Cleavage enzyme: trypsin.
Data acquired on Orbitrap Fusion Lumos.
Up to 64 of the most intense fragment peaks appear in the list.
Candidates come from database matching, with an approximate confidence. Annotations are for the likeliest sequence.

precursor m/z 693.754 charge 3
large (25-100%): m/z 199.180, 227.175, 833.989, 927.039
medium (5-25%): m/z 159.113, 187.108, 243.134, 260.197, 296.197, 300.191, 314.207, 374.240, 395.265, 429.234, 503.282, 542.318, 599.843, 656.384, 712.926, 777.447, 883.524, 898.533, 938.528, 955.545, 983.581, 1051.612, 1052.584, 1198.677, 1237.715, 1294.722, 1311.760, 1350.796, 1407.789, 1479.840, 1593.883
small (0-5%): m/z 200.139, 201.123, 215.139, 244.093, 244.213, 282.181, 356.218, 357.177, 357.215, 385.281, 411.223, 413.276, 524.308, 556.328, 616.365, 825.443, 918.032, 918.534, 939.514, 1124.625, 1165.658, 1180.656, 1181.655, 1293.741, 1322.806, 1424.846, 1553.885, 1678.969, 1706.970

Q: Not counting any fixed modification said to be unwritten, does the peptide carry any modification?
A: None.

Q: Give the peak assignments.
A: {"199.180": "a2", "927.039": "y16++", "227.175": "b2", "833.989": "y14++", "777.447": "y13++", "296.197": "b3-H2O", "159.113": "internal SV-CO", "712.926": "y12++", "187.108": "internal SV", "314.207": "b3", "374.240": "y3", "243.134": "internal LE", "429.234": "internal SVLE", "955.545": "y8", "883.524": "y15++", "300.191": "internal ISV", "983.581": "y17++", "260.197": "y2", "656.384": "y11++", "503.282": "y4", "395.265": "b4-H2O", "1350.796": "b12", "599.843": "y10++", "1311.760": "y11", "1198.677": "y10", "282.181": "internal ISV-H2O", "918.534": "y16-NH3++", "215.139": "internal LE-CO", "616.365": "y5", "201.123": "internal IS", "357.177": "internal IEN", "1293.741": "y11-H2O", "1181.655": "y10-NH3", "356.218": "internal LEI", "1180.656": "y10-H2O", "413.276": "b4", "244.093": "internal EN", "1553.885": "y13", "1424.846": "y12", "556.328": "y9++", "357.215": "y3-NH3", "385.281": "a4", "918.032": "y16-H2O++", "1322.806": "a12"}

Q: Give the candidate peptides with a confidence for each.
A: IISVLEILSRPEIIENIK
Match probability: 99%

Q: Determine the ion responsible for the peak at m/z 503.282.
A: m/z 503.282 is identified as y4, representing the last 4 residues (ENIK), charge 1+.

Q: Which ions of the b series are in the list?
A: b2, b3, b4 and b12.